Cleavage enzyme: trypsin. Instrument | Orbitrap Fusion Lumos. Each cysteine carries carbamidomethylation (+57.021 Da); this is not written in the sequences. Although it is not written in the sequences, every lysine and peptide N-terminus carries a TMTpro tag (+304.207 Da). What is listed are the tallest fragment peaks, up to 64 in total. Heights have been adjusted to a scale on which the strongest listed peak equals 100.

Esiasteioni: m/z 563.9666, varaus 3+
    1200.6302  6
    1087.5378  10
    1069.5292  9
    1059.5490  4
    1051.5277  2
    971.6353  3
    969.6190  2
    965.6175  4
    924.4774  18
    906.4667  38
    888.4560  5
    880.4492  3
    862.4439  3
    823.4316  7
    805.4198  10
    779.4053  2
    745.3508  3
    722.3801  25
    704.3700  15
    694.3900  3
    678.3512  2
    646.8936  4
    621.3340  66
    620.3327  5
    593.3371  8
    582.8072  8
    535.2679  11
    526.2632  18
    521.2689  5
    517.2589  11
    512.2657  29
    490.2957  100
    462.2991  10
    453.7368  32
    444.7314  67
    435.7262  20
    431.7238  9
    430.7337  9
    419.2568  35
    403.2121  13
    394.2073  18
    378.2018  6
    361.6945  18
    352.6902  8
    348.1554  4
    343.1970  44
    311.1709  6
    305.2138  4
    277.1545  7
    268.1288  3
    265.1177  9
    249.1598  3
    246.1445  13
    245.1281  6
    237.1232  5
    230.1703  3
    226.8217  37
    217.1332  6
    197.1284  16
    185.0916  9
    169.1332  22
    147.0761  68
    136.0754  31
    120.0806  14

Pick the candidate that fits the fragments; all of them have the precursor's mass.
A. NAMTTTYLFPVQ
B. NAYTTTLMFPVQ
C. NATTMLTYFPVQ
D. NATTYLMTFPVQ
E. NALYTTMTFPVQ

The answer is A.

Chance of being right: 99%
Labelled peaks: 147.0761 -> y1 | 246.1445 -> y2 | 343.1970 -> y3 | 419.2568 -> b1 | 490.2957 -> b2 | 621.3340 -> b3 | 722.3801 -> b4 | 823.4316 -> b5 | 924.4774 -> b6 | 1087.5378 -> b7 | 1200.6302 -> b8 | 704.3700 -> b4-H2O | 805.4198 -> b5-H2O | 906.4667 -> b6-H2O | 1069.5292 -> b7-H2O | 462.2991 -> a2 | 593.3371 -> a3 | 694.3900 -> a4 | 1059.5490 -> a7 | 169.1332 -> internal PV-CO | 197.1284 -> internal PV | 217.1332 -> internal FP-CO | 237.1232 -> internal TY-CO | 245.1281 -> internal FP | 249.1598 -> internal YL-CO | 265.1177 -> internal TY | 277.1545 -> internal YL | 378.2018 -> internal TYL | 120.0806 -> F immonium | 136.0754 -> Y immonium | 305.2138 -> tag ion